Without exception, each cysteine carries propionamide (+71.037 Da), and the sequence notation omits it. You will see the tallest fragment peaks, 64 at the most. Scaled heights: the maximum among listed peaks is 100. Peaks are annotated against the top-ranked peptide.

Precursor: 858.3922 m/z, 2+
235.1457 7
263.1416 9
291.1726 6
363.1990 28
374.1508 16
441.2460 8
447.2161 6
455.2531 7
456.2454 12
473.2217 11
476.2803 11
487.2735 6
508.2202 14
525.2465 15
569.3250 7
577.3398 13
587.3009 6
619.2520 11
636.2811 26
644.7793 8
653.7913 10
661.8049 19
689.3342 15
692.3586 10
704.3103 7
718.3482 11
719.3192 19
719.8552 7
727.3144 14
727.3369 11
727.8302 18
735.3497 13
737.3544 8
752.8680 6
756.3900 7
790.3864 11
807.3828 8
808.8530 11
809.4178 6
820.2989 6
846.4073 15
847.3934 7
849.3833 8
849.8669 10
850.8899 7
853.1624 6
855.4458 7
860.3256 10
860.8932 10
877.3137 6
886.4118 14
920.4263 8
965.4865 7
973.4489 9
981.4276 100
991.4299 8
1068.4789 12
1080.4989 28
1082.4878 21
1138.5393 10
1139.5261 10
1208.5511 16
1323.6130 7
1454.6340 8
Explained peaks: 363.1990 [y3 +TSR], 476.2803 [y4 +I], 577.3398 [y5 +T], 692.3586 [y6 +D], 807.3828 [y7 +D], 981.4276 [y8 +C], 1080.4989 [y9 +V], 1208.5511 [y10 +Q], 661.8049 [y11^2 +N], 727.3144 [y12^2 +M], 808.8530 [y13^2 +Y], 263.1416 [b2 +VY], 508.2202 [b4 +MN], 636.2811 [b5 +Q], 735.3497 [b6 +V], 1454.6340 [b12], 619.2520 [b5-17], 235.1457 [a2], 849.3833 [precursor-18^2], 849.8669 [precursor-17^2], 374.1508 [internal MNQ]
Suggested sequence: VYMNQVCDDTITSR (99%)
PTMs: only the fixed ones
Formula: C70H114N20O26S2
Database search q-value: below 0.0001
Source protein: Armadillo repeat-containing X-linked protein 3 (ARMCX3, Q9UH62)
Residues: 202-215
Organism: Homo sapiens
Precursor neutral mass: 1714.770 Da
Residues whose order the peaks leave open: S13-R14

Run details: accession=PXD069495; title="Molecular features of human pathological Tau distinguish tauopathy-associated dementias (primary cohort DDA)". Sample from Homo sapiens. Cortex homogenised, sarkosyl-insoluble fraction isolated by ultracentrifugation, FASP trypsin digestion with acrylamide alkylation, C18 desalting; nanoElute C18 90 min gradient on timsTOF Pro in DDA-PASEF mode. Sample details: material: cerebral cortex; clinical group: chronic traumatic encephalopathy; extract: sarkosyl-insoluble fraction. Proteins were proteolysed with trypsin. Spectra were acquired on timsTOF Pro.